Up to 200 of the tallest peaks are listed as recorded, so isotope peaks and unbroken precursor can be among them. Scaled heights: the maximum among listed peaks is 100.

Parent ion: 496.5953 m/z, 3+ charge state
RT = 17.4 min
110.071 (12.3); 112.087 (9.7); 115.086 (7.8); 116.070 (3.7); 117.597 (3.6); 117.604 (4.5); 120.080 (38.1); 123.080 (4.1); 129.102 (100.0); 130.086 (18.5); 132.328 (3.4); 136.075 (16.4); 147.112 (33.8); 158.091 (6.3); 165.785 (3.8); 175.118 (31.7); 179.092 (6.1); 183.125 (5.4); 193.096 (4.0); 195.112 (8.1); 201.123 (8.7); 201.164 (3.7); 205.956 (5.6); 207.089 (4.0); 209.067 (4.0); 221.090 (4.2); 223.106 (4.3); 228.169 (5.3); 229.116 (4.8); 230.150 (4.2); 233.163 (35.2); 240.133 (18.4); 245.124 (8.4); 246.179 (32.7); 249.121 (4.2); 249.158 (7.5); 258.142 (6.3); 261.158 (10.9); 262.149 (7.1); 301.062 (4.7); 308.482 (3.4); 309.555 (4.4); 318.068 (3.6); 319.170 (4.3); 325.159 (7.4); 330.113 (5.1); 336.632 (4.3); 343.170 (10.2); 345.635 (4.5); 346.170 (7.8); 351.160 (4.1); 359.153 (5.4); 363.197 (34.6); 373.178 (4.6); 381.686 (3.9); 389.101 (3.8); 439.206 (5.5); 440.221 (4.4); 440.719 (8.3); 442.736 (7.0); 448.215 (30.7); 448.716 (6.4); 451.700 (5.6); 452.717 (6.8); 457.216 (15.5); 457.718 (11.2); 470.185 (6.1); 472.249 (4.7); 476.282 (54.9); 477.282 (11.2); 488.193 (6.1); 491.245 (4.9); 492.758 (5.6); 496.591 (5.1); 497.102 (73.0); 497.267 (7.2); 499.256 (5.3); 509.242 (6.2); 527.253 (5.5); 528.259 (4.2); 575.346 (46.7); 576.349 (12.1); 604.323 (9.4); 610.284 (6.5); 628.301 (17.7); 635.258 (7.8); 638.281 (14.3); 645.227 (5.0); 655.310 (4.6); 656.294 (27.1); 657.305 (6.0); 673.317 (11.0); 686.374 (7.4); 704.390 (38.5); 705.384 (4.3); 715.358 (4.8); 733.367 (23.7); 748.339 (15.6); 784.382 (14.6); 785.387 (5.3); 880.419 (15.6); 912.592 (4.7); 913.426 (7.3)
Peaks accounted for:
175.118 y1 +R
262.149 y2 +S
363.197 y3 +T
476.282 y4 +L
575.346 y5 +V
704.390 y6 +E
343.170 b3 +EGR
440.221 b4 +P
527.253 b5 +S
656.294 b6 +E
784.382 b7 +K
913.426 b8 +E
457.216 b8++
158.091 y1-NH3
245.124 y2-NH3
346.170 y3-NH3
686.374 y6-H2O
325.159 b3-H2O
509.242 b5-H2O
638.281 b6-H2O
448.215 b8-H2O++
499.256 a5
628.301 a6
112.087 immonium R-NH3
448.716 b8-H2O++ iso1
457.718 b8++ iso1
477.282 y4 iso1
576.349 y5 iso1
785.387 b7 iso1
Match: EGRPSEKEVLTSR
ID confidence: high
Also possible: -
Calculated monoisotopic mass: 1486.7740 Da
Matched intensity: 38%
Bonds covered: 10 of 12
Organism: Nitrospira moscoviensis
Measured neutral mass: 1486.764 Da

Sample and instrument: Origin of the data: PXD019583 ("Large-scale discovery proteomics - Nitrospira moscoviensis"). Sample species: Nitrospira moscoviensis. Sample details: run type: fraction series; strain: M-1; genome: NZ_CP011801.1; material: cells; medium: NOB mineral salts medium with nitrite; setting: membrane bioreactor, steady state; extract: soluble protein fraction, high pH reversed-phase fractionated; fraction: high pH fraction 2. The enzyme used for digestion was trypsin. Recorded on Q Exactive.